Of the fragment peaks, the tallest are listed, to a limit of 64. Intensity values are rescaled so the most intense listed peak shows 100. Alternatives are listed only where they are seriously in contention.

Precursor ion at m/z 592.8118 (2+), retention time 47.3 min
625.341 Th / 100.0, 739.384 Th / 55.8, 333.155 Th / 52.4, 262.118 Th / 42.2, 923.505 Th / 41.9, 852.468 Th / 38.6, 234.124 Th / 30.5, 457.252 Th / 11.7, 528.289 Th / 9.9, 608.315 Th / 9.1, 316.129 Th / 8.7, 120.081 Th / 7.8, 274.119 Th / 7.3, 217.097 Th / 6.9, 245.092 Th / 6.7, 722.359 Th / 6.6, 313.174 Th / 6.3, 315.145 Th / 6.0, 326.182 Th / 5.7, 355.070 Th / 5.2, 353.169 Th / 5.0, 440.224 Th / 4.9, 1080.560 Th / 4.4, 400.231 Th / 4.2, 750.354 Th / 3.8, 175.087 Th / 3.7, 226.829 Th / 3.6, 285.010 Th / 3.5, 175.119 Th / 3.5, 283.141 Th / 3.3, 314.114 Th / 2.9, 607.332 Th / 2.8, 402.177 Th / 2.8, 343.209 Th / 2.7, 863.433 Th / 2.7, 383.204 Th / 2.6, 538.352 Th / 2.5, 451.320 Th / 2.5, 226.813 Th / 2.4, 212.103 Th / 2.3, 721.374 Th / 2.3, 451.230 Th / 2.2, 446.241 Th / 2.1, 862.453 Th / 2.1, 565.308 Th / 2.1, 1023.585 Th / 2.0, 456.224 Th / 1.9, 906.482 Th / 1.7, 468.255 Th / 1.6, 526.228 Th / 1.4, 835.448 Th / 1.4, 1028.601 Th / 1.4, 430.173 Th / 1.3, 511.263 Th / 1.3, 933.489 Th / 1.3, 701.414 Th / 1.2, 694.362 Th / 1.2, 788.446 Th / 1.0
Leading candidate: NFALNPAGGPAR (0.99)
Mods: none; Formula: C52H81N17O15; Calculated mass: 1183.6098 Da; Mass error: -0.6 ppm; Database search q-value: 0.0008; Order not fixed by the main ion series: N1-F2, P10-A11
Fragment assignments:
- 120.081: imm. F
- 175.119: y1
- 212.103: internal-NP
- 234.124: a2
- 245.092: b2-NH3
- 262.118: b2
- 283.141: internal-NPA
- 313.174: y7 2+
- 315.145: b3-H2O
- 316.129: b3-NH3
- 326.182: y3-NH3
- 333.155: b3
- 343.209: y3
- 383.204: y4-NH3
- 400.231: y4
- 440.224: y5-NH3
- 446.241: b4
- 451.230: internal-PAGGPA
- 457.252: y5
- 511.263: y6-NH3
- 528.289: y6
- 608.315: y7-NH3
- 625.341: y7
- 722.359: y8-NH3
- 739.384: y8
- 835.448: y9-NH3
- 852.468: y9
- 906.482: y10-NH3
- 923.505: y10

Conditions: Proteolysis was carried out with trypsin. Acquisition instrument: Orbitrap Fusion Lumos.